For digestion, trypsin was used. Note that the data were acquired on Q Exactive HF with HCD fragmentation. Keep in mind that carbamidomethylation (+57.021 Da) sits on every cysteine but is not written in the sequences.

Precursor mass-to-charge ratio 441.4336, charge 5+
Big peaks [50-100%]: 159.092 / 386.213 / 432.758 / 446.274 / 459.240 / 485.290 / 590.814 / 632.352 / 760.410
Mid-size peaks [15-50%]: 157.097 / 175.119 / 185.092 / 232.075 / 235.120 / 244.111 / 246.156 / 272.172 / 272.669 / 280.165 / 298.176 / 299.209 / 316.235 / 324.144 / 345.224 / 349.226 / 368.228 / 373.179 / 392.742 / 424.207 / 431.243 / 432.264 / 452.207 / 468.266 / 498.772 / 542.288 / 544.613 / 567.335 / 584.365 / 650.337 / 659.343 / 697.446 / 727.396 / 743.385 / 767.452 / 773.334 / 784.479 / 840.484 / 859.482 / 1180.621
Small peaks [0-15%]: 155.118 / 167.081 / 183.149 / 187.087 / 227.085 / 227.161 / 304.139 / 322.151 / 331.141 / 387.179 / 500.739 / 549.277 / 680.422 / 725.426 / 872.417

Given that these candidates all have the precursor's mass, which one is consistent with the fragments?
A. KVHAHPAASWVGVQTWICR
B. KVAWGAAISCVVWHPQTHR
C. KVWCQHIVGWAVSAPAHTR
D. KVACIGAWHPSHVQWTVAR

Chosen: D (KVACIGAWHPSHVQWTVAR).

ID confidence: 99%
Peak annotations:
internal PS-CO 157.097
imm W 159.092
internal PS-H2O 167.081
y1 175.119
internal PS 185.092
internal AC 232.075
internal HP 235.120
y2 246.156
b3 299.209
internal HPS-H2O 304.139
internal HPS 322.151
internal WH 324.144
internal VAC 331.141
y3 345.224
a4 431.243
y4 446.274
internal GAWH 452.207
b4 459.240
y8^2 498.772
y9^2 542.288
y14^3 544.613
internal PSHVQ 549.277
y10^2 590.814
y5 632.352
y11-H2O^2 650.337
y11^2 659.343
y6-NH3 743.385
y6 760.410
y7 859.482
y10 1180.621